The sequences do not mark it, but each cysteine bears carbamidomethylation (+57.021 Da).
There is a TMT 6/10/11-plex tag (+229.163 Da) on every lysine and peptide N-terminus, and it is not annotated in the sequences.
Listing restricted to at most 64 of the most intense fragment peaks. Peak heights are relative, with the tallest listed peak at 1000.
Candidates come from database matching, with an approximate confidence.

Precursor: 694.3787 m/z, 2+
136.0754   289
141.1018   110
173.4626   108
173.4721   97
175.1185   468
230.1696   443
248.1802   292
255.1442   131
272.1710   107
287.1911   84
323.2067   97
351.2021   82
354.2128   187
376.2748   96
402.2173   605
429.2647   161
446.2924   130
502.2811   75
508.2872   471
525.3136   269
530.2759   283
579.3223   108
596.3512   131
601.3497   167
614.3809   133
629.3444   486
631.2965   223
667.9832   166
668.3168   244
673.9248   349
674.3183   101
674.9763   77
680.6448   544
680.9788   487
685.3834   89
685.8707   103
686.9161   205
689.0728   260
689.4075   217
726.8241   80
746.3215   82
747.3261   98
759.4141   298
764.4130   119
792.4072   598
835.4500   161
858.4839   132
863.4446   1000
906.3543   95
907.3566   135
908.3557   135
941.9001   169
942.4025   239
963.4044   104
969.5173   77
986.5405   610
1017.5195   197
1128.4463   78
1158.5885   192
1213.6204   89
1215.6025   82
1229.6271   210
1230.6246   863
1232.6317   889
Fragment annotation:
136.0754,imm(Y)
175.1185,y1
230.1696,whole tag
287.1911,b1
351.2021,internal PGPV
354.2128,y3-NH3
402.2173,b2
502.2811,a3
508.2872,y5-NH3
525.3136,y5
530.2759,b3
579.3223,y6-NH3
596.3512,y6
601.3497,a4
629.3444,b4
685.8707,precursor-NH3^2+
759.4141,y7
764.4130,a5
792.4072,b5
835.4500,a6
858.4839,y8
863.4446,b6
969.5173,y9-NH3
986.5405,y9
1017.5195,b8
Assignment: GDQVYAPGPVR [near certain]
Theoretical neutral mass: 1386.7459 Da
Backbone bonds with an ion: 8 of 10
Protein: 5'-Nucleotidase C-terminal domain-containing protein (CTHT_0064850, G0SG31)
Protein positions: 306-316
Species: Chaetomium thermophilum
Order not fixed by the main ion series: P7-G8, P9-V10

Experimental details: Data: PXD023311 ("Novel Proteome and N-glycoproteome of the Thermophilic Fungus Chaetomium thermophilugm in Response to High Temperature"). The sample originates from Thermochaetoides thermophila. The sample: strain: CGMCC 3.17990; material: mycelium; medium: CCM medium; time: 3 days growth; temperature: 30, 50 and 55 °C mixed in one TMT set; fraction: 17. Peptides were generated by digestion with trypsin. Fragment spectra were generated by HCD and measured on Q Exactive Plus.